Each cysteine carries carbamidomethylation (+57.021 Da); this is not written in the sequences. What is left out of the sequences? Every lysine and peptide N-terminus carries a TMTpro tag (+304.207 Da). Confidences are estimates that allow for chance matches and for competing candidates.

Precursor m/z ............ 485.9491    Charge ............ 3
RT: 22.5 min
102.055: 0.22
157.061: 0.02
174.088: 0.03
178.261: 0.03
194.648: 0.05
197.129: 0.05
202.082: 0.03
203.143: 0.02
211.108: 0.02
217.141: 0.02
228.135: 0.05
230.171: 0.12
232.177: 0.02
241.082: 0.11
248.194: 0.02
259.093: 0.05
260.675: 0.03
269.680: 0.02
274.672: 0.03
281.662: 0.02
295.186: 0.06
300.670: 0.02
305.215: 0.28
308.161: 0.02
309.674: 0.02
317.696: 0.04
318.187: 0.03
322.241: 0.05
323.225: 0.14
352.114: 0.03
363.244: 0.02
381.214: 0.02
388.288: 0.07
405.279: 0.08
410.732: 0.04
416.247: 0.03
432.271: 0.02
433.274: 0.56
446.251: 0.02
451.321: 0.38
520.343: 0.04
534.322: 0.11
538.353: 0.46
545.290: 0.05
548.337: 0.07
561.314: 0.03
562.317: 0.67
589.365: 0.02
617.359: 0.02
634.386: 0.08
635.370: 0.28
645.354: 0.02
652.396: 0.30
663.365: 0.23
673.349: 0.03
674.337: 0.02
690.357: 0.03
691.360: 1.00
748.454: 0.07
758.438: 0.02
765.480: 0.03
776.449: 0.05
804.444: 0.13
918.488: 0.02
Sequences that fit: {"QEELNSK": "secure, 99%"}
Mods: only the fixed ones | Formula: C50[13C]14H108N12[15N]4O21 | Monoisotopic mass: 1454.8226 Da | Precursor error: +2.0 ppm | Bond coverage: 6 of 6 | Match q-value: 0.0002 | Source protein: Myosin light chain 3 (Myl3, P09542) | Observed mass: 1454.825 Da | Order not shown by the fragments: none
Fragment ions: y1+ 451.321 | y2+ 538.353 | y2++ 269.680 | y3+ 652.396 | y4+ 765.480 | b1+ 433.274 | b2+ 562.317 | b3+ 691.360 | b4+ 804.444 | b5+ 918.488 | y2-H2O+ 520.343 | y2-H2O++ 260.675 | y3-H2O+ 634.386 | y3-NH3+ 635.370 | y3-H2O++ 317.696 | y3-NH3++ 318.187 | y4-NH3+ 748.454 | b2-NH3+ 545.290 | b3-H2O+ 673.349 | b3-NH3+ 674.337 | a1+ 405.279 | a2+ 534.322 | a3+ 663.365 | a4+ 776.449 | int(NS-CO) 174.088 | int(NS) 202.082 | int(LN) 228.135 | int(EE-H2O) 241.082 | int(EE) 259.093 | E immonium 102.055 | tag ion 305.215

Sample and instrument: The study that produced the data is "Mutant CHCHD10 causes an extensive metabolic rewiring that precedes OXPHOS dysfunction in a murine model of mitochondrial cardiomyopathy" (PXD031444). Species: Mus musculus. Sample conditions: material: heart. The proteins had been digested by trypsin. The instrument in this experiment was Orbitrap Fusion Lumos; ions were fragmented by HCD.